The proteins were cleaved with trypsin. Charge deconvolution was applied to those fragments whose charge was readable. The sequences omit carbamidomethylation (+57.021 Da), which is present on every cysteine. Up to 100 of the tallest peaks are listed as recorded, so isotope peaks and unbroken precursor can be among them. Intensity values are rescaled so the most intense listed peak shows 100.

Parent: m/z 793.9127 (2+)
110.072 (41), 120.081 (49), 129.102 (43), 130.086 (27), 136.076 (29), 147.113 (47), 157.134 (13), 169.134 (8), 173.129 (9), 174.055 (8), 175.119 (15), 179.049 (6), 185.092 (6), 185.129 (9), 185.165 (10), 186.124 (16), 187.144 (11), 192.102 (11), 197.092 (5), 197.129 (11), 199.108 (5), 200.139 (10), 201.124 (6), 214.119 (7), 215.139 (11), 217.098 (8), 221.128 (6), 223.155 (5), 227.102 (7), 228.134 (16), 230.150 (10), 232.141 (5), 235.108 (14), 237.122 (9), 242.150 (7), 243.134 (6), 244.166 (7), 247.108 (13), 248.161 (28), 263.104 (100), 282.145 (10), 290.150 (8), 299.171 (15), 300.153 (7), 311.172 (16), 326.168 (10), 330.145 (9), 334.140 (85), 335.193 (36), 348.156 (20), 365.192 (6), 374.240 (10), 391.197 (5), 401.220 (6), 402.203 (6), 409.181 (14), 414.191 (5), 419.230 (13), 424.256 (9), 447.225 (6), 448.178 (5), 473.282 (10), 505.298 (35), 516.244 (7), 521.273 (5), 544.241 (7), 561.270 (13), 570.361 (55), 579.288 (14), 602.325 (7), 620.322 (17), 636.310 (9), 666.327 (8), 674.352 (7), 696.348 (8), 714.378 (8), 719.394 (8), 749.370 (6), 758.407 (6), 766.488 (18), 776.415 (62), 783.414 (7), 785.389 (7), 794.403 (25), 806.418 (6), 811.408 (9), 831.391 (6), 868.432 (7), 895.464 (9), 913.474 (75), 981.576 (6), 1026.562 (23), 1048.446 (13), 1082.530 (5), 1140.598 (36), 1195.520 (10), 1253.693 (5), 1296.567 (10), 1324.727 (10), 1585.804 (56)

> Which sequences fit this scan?
FDAINLHGVDGLSTK (confidence 0.99)

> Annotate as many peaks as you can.
110.072  imm H
120.081  imm F
129.102  y1-H2O
130.086  y1-NH3
147.113  y1
157.134  internal-AI-CO
173.129  internal-LS-CO
185.129  internal-AI
200.139  internal-IN-CO
201.124  internal-LS
228.134  internal-IN
230.150  y2-H2O
235.108  a2
248.161  y2
263.104  b2
299.171  internal-AIN
334.140  b3
335.193  y3
365.192  internal-NLH
409.181  internal-HGVD
419.230  a4
447.225  b4
505.298  y5
544.241  b5-NH3
561.270  b5
620.322  y6
674.352  b6
719.394  y7
758.407  y8-H2O
776.415  y8
783.414  a7
811.408  b7
868.432  b8
895.464  y9-H2O
913.474  y9
1026.562  y10
1082.530  b10
1140.598  y11
1253.693  y12
1324.727  y13

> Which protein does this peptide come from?
Nuclear cap-binding protein subunit 3 (LOC118266595, A0A9R0D0F9, Spodoptera frugiperda), residues 94 to 108.

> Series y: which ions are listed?
y1, y2, y3, y5, y6, y7, y8, y9, y10, y11, y12 and y13.

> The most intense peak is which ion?
m/z 263.104 is b2: the first 2 residues (FD), charge 1+.